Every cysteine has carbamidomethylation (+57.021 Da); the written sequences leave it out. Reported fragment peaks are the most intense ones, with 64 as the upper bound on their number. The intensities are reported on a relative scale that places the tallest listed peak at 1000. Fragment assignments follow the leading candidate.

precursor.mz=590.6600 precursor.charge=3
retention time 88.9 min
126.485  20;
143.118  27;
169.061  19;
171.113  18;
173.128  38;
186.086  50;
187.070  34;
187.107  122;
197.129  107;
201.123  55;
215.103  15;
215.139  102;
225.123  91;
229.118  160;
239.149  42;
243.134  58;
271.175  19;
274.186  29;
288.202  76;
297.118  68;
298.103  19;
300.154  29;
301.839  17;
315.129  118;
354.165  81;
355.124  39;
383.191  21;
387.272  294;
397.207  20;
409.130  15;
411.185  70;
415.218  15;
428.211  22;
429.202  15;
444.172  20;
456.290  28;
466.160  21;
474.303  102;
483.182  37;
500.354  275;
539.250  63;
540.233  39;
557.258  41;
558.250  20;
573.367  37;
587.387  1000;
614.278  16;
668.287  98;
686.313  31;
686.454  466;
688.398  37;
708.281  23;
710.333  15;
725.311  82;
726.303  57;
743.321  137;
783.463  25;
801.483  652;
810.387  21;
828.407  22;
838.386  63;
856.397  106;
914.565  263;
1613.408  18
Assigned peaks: 288.20 y2, 387.27 y3, 500.35 y4, 587.39 y5, 686.45 y6, 801.48 y7, 914.57 y8, 243.13 b2, 429.20 b4, 557.26 b5, 743.32 b7, 856.40 b8, 271.18 y2-17, 783.46 y7-18, 225.12 b2-18, 354.17 b3-18, 411.19 b4-18, 539.25 b5-18, 540.23 b5-17, 668.29 b6-18, 725.31 b7-18, 838.39 b8-18, 215.14 a2, 828.41 a8, 143.12 int(GI-28), 169.06 int(EG-18), 171.11 int(GI), 173.13 int(SL-28), 186.09 int(GQ), 187.07 int(EG), 187.11 int(VS), 201.12 int(SL), 215.10 int(DV), 229.12 int(LD), 297.12 int(EGQ-18), 300.15 int(LEG), 315.13 int(EGQ), 415.22 int(LDVS), 428.21 int(LEGQ), 444.17 int(EGQE), 456.29 int(SLVR)
Suggested sequence: ELEGQEGILDVSLVRL
Probability correct: 0.99
Alternative assignments: none found
Calculated mass: 1768.9571 Da
Error: +0.6 ppm
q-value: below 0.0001
Protein match: D-3-phosphoglycerate dehydrogenase (SMACR_03452, A0A8S8ZXM4)
Position in protein: 637-652
Species: Sordaria macrospora
Observed mass: 1768.958 Da
Stretches of unproven order: E1-L2, E3-G4, E6-G7, R15-L16

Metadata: The specimen is from Sordaria macrospora. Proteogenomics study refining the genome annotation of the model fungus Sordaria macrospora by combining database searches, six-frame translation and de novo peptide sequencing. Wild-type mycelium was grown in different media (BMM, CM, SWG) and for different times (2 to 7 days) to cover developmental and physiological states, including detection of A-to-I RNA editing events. Recorded for this sample: strain: R19027 (wild type); genotype: wild type; genome: PRJNA391581; material: mycelium; time: 7 days; medium: BMM liquid medium; method: trypsin digestion, pH 8. Protein cleavage by trypsin.